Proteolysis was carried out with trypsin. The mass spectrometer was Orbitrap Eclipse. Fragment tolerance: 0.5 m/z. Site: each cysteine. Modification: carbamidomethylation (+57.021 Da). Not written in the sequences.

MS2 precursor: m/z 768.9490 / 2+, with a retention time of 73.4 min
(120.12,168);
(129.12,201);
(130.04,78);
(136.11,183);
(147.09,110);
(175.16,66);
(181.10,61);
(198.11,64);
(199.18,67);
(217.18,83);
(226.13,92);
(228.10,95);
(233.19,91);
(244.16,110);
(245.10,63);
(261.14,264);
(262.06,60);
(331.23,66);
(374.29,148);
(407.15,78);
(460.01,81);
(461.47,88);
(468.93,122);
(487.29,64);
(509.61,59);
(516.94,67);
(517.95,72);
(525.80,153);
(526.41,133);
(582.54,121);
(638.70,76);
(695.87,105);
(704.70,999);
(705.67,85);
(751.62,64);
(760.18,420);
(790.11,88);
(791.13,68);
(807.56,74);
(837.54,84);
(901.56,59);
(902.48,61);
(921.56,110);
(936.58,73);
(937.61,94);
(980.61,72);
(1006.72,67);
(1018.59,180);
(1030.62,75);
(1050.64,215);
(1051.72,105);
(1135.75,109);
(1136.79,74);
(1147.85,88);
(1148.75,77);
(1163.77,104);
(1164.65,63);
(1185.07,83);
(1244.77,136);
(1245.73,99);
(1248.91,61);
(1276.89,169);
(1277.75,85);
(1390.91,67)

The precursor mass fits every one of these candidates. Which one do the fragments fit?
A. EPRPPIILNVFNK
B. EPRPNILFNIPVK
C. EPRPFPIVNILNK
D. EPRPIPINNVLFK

The answer is C, EPRPFPIVNILNK. Count the b and y ions that match: 8 for A, 4 for B, 17 for C and 5 for D.

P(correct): 0.99
Assignments: y1 at 147.09; y2 at 261.14; y3 at 374.29; y4 at 487.29; y12++ at 704.70; b7 at 837.54; b8 at 936.58; b8++ at 468.93; b9 at 1050.64; b9++ at 525.80; b10 at 1163.77; b10++ at 582.54; b11 at 1276.89; y1-H2O at 129.12; y2-NH3 at 244.16; a2 at 199.18; a10 at 1135.75; a11 at 1248.91; prec-H2O++ at 760.18; imm F at 120.12; b9 13C at 1051.72; b10 13C at 1164.65; b11 13C at 1277.75